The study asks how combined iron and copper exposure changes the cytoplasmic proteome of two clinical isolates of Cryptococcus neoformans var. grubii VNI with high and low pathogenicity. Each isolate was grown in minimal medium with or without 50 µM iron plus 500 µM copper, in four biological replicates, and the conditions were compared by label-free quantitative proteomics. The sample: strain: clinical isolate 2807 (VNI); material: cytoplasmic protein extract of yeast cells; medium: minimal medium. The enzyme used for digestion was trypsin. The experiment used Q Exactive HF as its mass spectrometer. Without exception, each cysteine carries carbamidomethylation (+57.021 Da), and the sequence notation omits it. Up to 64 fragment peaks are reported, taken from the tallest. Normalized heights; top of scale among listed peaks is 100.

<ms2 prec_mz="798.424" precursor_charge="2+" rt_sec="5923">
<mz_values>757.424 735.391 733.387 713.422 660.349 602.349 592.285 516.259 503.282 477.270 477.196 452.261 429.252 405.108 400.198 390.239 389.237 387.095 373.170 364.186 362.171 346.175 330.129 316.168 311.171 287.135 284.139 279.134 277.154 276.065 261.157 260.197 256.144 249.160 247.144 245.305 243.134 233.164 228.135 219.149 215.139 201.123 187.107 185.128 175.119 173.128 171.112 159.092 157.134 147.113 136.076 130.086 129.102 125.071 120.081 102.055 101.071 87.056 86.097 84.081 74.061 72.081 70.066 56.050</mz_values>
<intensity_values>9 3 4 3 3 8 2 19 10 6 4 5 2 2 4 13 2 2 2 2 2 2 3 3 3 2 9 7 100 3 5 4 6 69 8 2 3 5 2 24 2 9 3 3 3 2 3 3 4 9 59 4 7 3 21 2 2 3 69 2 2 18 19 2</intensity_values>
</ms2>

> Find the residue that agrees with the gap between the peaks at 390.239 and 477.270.
The spacing of 87.031 matches serine (S), whose residue mass is 87.032.

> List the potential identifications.
#1 IYISGDTLMVNELK [0.99]

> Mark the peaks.
imm. V = 72.081; imm. T = 74.061; imm. K-17 = 84.081; imm. L/I = 86.097; imm. N = 87.056; imm. E = 102.055; y1-18 = 129.102; y1-17 = 130.086; imm. Y = 136.076; y1 = 147.113; int(IS-28) = 173.128; int(IS) = 201.123; int(TL) = 215.139; int(EL) = 243.134; a2 = 249.160; y2 = 260.197; b2 = 277.154; int(YIS-18) = 346.175; int(YIS) = 364.186; int(ISGD) = 373.170; y3 = 389.237; b3 = 390.239; b4 = 477.270; y4 = 503.282; y5 = 602.349; y12^2 = 660.349; y6 = 733.387

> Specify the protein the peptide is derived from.
Lactamase (CNAG_03232, J9VQE1), residues 218 to 231.

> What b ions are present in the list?
b2, b3 and b4.

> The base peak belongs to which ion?
At m/z 277.154: b2, corresponding to the first 2 residues (IY), charge 1+.

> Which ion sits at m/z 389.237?
m/z 389.237 = y3; the last 3 residues (ELK), charge 1+.